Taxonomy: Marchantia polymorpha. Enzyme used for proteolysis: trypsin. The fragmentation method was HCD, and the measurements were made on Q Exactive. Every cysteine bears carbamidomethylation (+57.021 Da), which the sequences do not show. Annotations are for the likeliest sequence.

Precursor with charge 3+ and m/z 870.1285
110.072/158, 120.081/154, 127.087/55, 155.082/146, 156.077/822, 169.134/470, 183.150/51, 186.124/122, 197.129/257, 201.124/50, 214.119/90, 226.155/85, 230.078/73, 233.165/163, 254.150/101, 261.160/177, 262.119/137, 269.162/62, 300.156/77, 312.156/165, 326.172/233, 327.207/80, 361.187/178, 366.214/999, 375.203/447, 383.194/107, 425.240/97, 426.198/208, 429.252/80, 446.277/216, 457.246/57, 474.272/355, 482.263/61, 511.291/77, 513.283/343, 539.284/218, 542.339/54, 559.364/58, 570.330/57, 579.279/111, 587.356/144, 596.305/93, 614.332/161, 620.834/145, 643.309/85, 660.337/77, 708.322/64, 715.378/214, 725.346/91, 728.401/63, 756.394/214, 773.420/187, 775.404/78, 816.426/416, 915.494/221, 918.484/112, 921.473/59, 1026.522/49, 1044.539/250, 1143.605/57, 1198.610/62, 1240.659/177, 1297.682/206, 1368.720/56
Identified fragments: {"110.07": "immonium H", "120.08": "immonium F", "127.09": "internal GP-CO", "155.08": "internal GP", "156.08": "y1", "169.13": "internal PV-CO", "186.12": "internal NV-CO", "197.13": "internal PV", "201.12": "internal VT", "214.12": "internal NV", "230.08": "internal DN", "233.17": "a2", "254.15": "internal GPV", "261.16": "b2", "262.12": "internal FN", "269.16": "y2", "300.16": "internal LGE", "312.16": "internal PVD", "326.17": "internal EPV", "361.19": "internal FNV", "366.21": "y3", "375.20": "b3", "383.19": "internal GEPV", "425.24": "internal PVEV", "426.20": "internal PVDN", "446.28": "a4", "457.25": "b4-NH3", "474.27": "b4", "513.28": "y4", "539.28": "internal PVDNL", "559.36": "a5", "570.33": "b5-NH3", "587.36": "b5", "596.31": "internal PVDNLG", "614.33": "y5", "620.83": "y11^2", "715.38": "y6", "756.39": "b7-NH3", "773.42": "b7", "816.43": "y7", "915.49": "y8", "918.48": "y17^2", "1026.52": "y9-H2O", "1044.54": "y9", "1143.61": "y10", "1198.61": "b11", "1240.66": "y11", "1297.68": "y12", "1368.72": "b13"}
Sequences that fit:
1) IFNVLGEPVDNLGPVEVTTTFPIH, very high, 99%
Molecular formula: C121H186N28O36
Error: +2.0 ppm
Matched intensity: 90%
Bond coverage: 18 of 23
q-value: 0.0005
Cleavage: one end was not made by the enzyme
Order not shown by the fragments: I1-F2, G6-E7, P8-N11